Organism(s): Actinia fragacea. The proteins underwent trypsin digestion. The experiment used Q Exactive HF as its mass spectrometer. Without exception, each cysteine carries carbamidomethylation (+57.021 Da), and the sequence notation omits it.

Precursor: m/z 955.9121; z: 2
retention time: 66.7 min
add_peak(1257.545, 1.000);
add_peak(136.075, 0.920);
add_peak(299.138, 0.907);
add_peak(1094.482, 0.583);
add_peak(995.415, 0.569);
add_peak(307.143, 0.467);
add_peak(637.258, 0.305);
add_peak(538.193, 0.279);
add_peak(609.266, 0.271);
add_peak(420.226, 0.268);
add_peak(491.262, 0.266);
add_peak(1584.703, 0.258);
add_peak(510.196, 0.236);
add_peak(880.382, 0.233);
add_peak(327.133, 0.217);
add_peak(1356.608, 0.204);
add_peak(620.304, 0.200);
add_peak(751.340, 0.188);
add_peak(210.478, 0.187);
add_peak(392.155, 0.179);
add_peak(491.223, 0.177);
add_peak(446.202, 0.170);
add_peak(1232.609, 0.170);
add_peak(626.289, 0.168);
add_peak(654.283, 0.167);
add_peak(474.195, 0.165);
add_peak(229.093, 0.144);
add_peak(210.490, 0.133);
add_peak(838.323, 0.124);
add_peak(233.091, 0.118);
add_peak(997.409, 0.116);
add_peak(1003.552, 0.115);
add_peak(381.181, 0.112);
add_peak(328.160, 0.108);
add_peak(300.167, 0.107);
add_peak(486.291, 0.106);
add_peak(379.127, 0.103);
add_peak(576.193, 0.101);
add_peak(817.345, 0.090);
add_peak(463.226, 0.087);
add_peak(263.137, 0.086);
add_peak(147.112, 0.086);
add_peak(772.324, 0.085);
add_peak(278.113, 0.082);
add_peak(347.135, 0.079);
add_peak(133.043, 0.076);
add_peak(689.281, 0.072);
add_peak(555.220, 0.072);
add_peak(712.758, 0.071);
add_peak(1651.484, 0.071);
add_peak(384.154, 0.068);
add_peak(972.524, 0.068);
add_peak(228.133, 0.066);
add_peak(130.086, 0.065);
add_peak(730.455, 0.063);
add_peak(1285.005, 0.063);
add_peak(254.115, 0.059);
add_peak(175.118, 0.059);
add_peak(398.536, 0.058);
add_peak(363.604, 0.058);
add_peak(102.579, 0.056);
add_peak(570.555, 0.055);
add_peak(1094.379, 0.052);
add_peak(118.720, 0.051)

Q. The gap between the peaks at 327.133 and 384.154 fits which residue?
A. A residue mass of 57.021, that of glycine (G), matches the observed gap of 57.021.

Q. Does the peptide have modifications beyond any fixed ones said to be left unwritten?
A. None to report.

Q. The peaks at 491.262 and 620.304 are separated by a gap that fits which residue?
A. The spacing of 129.042 matches glutamate (E), whose residue mass is 129.043.

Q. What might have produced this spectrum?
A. YYGGNVYVDEMEALCK (strong, 90%)

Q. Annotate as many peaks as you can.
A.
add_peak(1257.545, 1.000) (y10);
add_peak(136.075, 0.920) (immonium Y);
add_peak(299.138, 0.907) (a2);
add_peak(1094.482, 0.583) (y9);
add_peak(995.415, 0.569) (y8);
add_peak(307.143, 0.467) (y2);
add_peak(637.258, 0.305) (b6-NH3);
add_peak(538.193, 0.279) (b5-NH3);
add_peak(609.266, 0.271) (n/a);
add_peak(420.226, 0.268) (y3);
add_peak(491.262, 0.266) (y4);
add_peak(1584.703, 0.258) (y14);
add_peak(510.196, 0.236) (n/a);
add_peak(880.382, 0.233) (y7);
add_peak(327.133, 0.217) (b2);
add_peak(1356.608, 0.204) (y11);
add_peak(620.304, 0.200) (y5);
add_peak(751.340, 0.188) (y6);
add_peak(210.478, 0.187) (n/a);
add_peak(392.155, 0.179) (int. YGGN);
add_peak(491.223, 0.177) (n/a);
add_peak(446.202, 0.170) (n/a);
add_peak(1232.609, 0.170) (n/a);
add_peak(626.289, 0.168) (a6);
add_peak(654.283, 0.167) (b6);
add_peak(474.195, 0.165) (n/a);
add_peak(229.093, 0.144) (int. GGN);
add_peak(210.490, 0.133) (n/a);
add_peak(838.323, 0.124) (n/a);
add_peak(233.091, 0.118) (n/a);
add_peak(997.409, 0.116) (n/a);
add_peak(1003.552, 0.115) (n/a);
add_peak(381.181, 0.112) (n/a);
add_peak(328.160, 0.108) (int. GGNV);
add_peak(300.167, 0.107) (n/a);
add_peak(486.291, 0.106) (n/a);
add_peak(379.127, 0.103) (n/a);
add_peak(576.193, 0.101) (n/a);
add_peak(817.345, 0.090) (b7);
add_peak(463.226, 0.087) (n/a);
add_peak(263.137, 0.086) (int. VY);
add_peak(147.112, 0.086) (y1);
add_peak(772.324, 0.085) (n/a);
add_peak(278.113, 0.082) (int. YGG);
add_peak(347.135, 0.079) (n/a);
add_peak(133.043, 0.076) (immonium C(cam));
add_peak(689.281, 0.072) (n/a);
add_peak(555.220, 0.072) (b5);
add_peak(712.758, 0.071) (n/a);
add_peak(1651.484, 0.071) (n/a);
add_peak(384.154, 0.068) (b3);
add_peak(972.524, 0.068) (n/a);
add_peak(228.133, 0.066) (n/a);
add_peak(130.086, 0.065) (y1-NH3);
add_peak(730.455, 0.063) (n/a);
add_peak(1285.005, 0.063) (n/a);
add_peak(254.115, 0.059) (n/a);
add_peak(175.118, 0.059) (n/a);
add_peak(398.536, 0.058) (n/a);
add_peak(363.604, 0.058) (n/a);
add_peak(102.579, 0.056) (n/a);
add_peak(570.555, 0.055) (n/a);
add_peak(1094.379, 0.052) (n/a);
add_peak(118.720, 0.051) (n/a)

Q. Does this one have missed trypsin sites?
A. No, none.

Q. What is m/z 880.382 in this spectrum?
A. Assignment for m/z 880.382: y7, i.e. the last 7 residues (EMEALCK), charge 1+.

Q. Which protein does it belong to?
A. Serine hydroxymethyltransferase (LOC116294984, A0A6P8HQA2, Actinia tenebrosa), residues 75 to 90.